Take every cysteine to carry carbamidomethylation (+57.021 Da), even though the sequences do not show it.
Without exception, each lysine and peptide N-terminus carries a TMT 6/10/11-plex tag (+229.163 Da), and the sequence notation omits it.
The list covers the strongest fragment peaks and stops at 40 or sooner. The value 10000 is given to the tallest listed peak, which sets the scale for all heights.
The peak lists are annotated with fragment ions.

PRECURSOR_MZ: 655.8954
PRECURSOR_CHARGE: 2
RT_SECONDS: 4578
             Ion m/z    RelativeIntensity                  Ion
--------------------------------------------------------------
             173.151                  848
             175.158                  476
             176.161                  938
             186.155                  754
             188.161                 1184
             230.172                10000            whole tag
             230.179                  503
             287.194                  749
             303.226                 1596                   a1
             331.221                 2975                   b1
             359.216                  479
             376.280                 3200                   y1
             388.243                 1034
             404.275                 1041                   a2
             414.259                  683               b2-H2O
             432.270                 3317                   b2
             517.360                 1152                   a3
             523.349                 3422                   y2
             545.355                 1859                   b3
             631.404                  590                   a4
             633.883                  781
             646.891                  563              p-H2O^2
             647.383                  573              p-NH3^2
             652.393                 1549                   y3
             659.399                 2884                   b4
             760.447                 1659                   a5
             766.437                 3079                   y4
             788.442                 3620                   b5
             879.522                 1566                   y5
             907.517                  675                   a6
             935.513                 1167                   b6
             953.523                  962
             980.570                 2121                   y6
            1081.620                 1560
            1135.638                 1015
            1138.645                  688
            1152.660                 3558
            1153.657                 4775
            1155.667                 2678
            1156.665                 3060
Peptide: TTLNEFK
Confidence in the match: 0.99
Modifications: only the fixed ones
Formula: C54[13C]8H101N11[15N]2O17
Theoretical neutral mass: 1309.7647 Da
Precursor error: +8.8 ppm
Bonds covered: 6 of 6
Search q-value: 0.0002
Organism: Desulfitobacterium hafniense
Precursor neutral mass: 1309.776 Da
Order not fixed by the main ion series: none

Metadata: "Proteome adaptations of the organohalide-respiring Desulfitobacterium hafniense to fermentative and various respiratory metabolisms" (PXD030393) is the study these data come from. Source species: Desulfitobacterium hafniense DCB-2. The sample: strain: DCB-2; material: cells; extract: OFF-Gel peptide fraction; fraction: 07. Peptides were produced with trypsin as the protease. Instrument: Orbitrap Fusion Lumos, HCD.